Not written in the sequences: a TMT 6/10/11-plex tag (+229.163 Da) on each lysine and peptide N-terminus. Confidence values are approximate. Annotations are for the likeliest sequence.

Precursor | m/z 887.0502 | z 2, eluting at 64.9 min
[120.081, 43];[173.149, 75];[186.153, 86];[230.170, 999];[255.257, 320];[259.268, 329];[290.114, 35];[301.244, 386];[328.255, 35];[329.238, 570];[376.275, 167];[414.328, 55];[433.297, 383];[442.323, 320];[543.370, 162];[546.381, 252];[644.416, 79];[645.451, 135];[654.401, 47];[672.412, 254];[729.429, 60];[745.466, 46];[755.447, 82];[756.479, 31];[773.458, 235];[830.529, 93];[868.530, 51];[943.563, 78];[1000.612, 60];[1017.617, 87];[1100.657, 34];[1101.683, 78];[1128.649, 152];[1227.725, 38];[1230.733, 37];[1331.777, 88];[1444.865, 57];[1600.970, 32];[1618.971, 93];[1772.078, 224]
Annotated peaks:
| m/z | ion |
|---|---|
| 230.170 | cleaved tag |
| 329.238 | b1 |
| 301.244 | a1 |
| 433.297 | y2 |
| 442.323 | b2 |
| 672.412 | b4 |
| 546.381 | y3 |
| 773.458 | b5 |
| 376.275 | y1 |
| 543.370 | b3 |
| 1128.649 | b9 |
| 645.451 | y4 |
| 830.529 | y6 |
| 1331.777 | y11 |
| 755.447 | b5-H2O |
| 644.416 | a4 |
| 1101.683 | y9 |
| 943.563 | b7 |
| 1444.865 | y12 |
| 414.328 | a2 |
| 868.530 | b6-H2O |
| 654.401 | b4-H2O |
| 745.466 | a5 |
| 1230.733 | y10 |
| 1100.657 | a9 |
| 756.479 | y5-NH3 |
Ranked matches:
1) VITETLGGQVLGK [0.99]
Modified residues: only the fixed ones | Molecular formula: C74[13C]8H143N17[15N]2O23 | Calculated monoisotopic mass: 1772.0813 Da | Mass error: +2.5 ppm | Intensity explained: 76% | Bonds covered: 10 of 12 | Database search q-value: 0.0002 | Stretches of unproven order: L6-G7, G8-Q9

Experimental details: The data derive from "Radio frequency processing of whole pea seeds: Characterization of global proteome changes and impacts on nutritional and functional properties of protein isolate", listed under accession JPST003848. The sample under study is from Lathyrus oleraceus subsp. oleraceus. Sample details: material: seed protein isolate. Proteins were digested with trypsin. Tandem mass spectra were obtained on Q Exactive.